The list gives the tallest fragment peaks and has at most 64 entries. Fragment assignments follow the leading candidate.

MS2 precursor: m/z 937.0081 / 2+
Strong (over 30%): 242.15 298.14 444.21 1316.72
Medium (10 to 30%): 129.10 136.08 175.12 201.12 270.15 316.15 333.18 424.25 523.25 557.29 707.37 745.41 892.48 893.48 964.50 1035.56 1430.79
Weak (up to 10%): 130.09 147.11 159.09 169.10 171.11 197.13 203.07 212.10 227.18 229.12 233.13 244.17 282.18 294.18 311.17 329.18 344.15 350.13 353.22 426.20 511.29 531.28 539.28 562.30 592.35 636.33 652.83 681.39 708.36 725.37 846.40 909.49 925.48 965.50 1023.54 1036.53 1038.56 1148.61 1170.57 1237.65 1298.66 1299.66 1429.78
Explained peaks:
y1-H2O	129.10
y1-NH3	130.09
y1	147.11
int. PA	169.10
int. VA	171.11
int. SL	201.12
b2	203.07
int. LQ	242.15
int. LPA	282.18
y2	294.18
b3-H2O	298.14
int. SLQ-H2O	311.17
b3	316.15
int. SLQ	329.18
int. PALA	353.22
int. PALAA	424.25
b4-H2O	426.20
b4	444.21
int. PALAAS	511.29
y4	523.25
b5-H2O	539.28
b5	557.29
y5	636.33
y6	707.37
b7-NH3	708.36
b7	725.37
b9-NH3	892.48
y8	893.48
b9	909.49
y9	964.50
y10	1035.56
y11	1148.61
y13	1316.72
y14	1429.78
y14 M+1	1430.79
Sequence: DSLQLPALAASVAINDFK
Conf.: 0.99
Mods: none; Molecular formula: C84H137N21O27; Error: +1.3 ppm; Matched intensity: 68%; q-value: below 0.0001; Species: Ectocarpus siliculosus

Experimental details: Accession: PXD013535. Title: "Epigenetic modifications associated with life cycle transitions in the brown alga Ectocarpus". The sample under study is from Ectocarpus siliculosus. The sample: strain: Ec32; material: histones from isolated nuclei; extract: acid-extracted histones, SDS-PAGE gel band, protease digest. For digestion, trypsin was used. These are HCD spectra acquired on Q Exactive HF-X.